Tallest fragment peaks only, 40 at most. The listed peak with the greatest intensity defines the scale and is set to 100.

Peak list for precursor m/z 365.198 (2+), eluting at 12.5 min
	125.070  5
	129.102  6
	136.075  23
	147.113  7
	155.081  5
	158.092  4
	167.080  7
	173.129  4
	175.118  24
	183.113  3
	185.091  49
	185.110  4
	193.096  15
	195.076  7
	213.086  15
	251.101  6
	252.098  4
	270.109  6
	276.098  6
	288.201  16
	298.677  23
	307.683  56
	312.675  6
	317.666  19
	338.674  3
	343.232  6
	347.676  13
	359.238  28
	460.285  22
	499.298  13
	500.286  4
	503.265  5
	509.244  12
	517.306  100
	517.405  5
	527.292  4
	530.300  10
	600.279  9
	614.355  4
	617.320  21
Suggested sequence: DPGTAIR
Match probability: 0.99
PTMs: none
Calculated mass: 728.3817 Da
Share of listed intensity explained: 65%
Bond coverage: 6 of 6
From protein: Phosphatidylinositol-4,5-bisphosphate 4-phosphatase (pipp-4p, A0ACB0DPY6)
Position in protein: 135-141
Protein's organism: Caenorhabditis elegans
Measured neutral mass: 728.381 Da
Identified fragments:
  175.118 y1 +R
  288.201 y2 +I
  359.238 y3 +A
  460.285 y4 +T
  517.306 y5 +G
  614.355 y6 +P
  307.683 y6^2
  213.086 b2 +DP
  270.109 b3 +G
  158.092 y1-NH3
  499.298 y5-H2O
  298.677 y6-H2O^2
  195.076 b2-H2O
  252.098 b3-H2O
  185.091 a2
  155.081 internal PG

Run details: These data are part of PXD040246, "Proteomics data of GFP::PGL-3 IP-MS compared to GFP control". Derived from Caenorhabditis elegans. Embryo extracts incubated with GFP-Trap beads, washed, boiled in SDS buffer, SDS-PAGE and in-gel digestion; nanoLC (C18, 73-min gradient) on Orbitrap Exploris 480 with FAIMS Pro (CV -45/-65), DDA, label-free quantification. Conditions of this sample: material: embryos; treatment: heat stress (26 °C); extract: GFP-Trap immunoprecipitation. Protease: trypsin. Instrument: Orbitrap Exploris 480 (fragmentation by HCD).